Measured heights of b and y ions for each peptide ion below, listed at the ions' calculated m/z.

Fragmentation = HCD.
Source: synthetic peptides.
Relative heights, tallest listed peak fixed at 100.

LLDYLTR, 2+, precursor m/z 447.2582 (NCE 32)
780.4250 ... 27 y6
667.3409 ... 100 y5
552.3140 ... 39 y4
389.2507 ... 8 y3
342.2024 ... 4 b3
276.1666 ... 5 y2
227.1754 ... 11 b2
175.1190 ... 9 y1

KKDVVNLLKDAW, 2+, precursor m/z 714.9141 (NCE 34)
1300.7260 ... 5 y11
1224.7311 ... 10 b11
1172.6310 ... 12 y10
1153.6940 ... 8 b10
1057.6040 ... 8 y9
1038.6670 ... 10 b9
958.5356 ... 12 y8
910.5720 ... 68 b8
859.4672 ... 18 y7
797.4880 ... 53 b7
745.4243 ... 10 y6
684.4039 ... 28 b6
650.8666 ... 10 y11^2
632.3402 ... 33 y5
612.8691 ... 58 b11^2
577.3506 ... 50 b10^2
570.3610 ... 45 b5
519.8372 ... 5 b9^2
519.2562 ... 90 y4
471.2926 ... 38 b4
399.2476 ... 5 b7^2
391.1612 ... 5 y3
372.2242 ... 30 b3
276.1343 ... 35 y2
257.1972 ... 47 b2
205.0972 ... 100 y1

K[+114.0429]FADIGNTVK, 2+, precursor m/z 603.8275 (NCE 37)
964.5098 ... 50 y9
961.4738 ... 3 b8
860.4261 ... 7 b7
817.4414 ... 100 y8
746.4043 ... 49 y7
689.3617 ... 12 b5
631.3774 ... 69 y6
576.2776 ... 13 b4
518.2933 ... 57 y5
481.2405 ... 4 b8^2
461.2507 ... 29 b3
390.2136 ... 18 b2
347.2289 ... 25 y3
345.1845 ... 6 b5^2
246.1812 ... 23 y2
147.1128 ... 40 y1

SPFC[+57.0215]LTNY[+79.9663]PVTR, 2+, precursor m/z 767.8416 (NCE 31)
1350.5912 ... 26 y10
1203.5228 ... 38 y9
1063.3955 ... 2 b8
1043.4922 ... 50 y8
930.4081 ... 100 y7
829.3604 ... 38 y6
820.3658 ... 2 b7
724.3256 ... 20 y11^2
715.3174 ... 21 y5
706.3229 ... 3 b6
675.7993 ... 2 y10^2
605.2752 ... 9 b5
602.2650 ... 6 y9^2
522.2497 ... 2 y8^2
492.1911 ... 20 b4
472.2878 ... 34 y4
332.1605 ... 22 b3
276.1666 ... 8 y2
185.0921 ... 25 b2
175.1190 ... 17 y1

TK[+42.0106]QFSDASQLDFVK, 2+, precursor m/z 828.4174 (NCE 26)
1384.6743 ... 75 y12
1263.5852 ... 4 b11
1256.6157 ... 86 y11
1148.5582 ... 2 b10
1109.5474 ... 70 y10
1035.4741 ... 1 b9
1022.5153 ... 25 y9
907.4883 ... 18 y8
836.4512 ... 24 y7
777.8936 ... 10 y13^2
749.4192 ... 5 y6
692.8408 ... 3 y12^2
634.3195 ... 2 b5
621.3607 ... 12 y5
547.2875 ... 14 b4
508.2766 ... 14 y4
400.2191 ... 52 b3
393.2496 ... 10 y3
272.1605 ... 100 b2
246.1812 ... 5 y2
147.1128 ... 10 y1

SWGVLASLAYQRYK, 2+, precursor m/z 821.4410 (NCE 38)
1368.7634 ... 34 y12
1311.7419 ... 7 y11
1212.6736 ... 67 y10
1099.5895 ... 76 y9
1028.5524 ... 62 y8
941.5203 ... 24 y7
828.4363 ... 35 y6
757.3992 ... 21 y5
684.8853 ... 1 y12^2
656.3746 ... 2 y11^2
606.8404 ... 4 y10^2
594.3358 ... 8 y4
550.2984 ... 3 y9^2
543.2925 ... 3 b5
514.7798 ... 3 y8^2
471.2638 ... 1 y7^2
466.2773 ... 6 y3
430.2085 ... 15 b4
331.1401 ... 100 b3
310.1761 ... 3 y2
274.1186 ... 60 b2
147.1128 ... 4 y1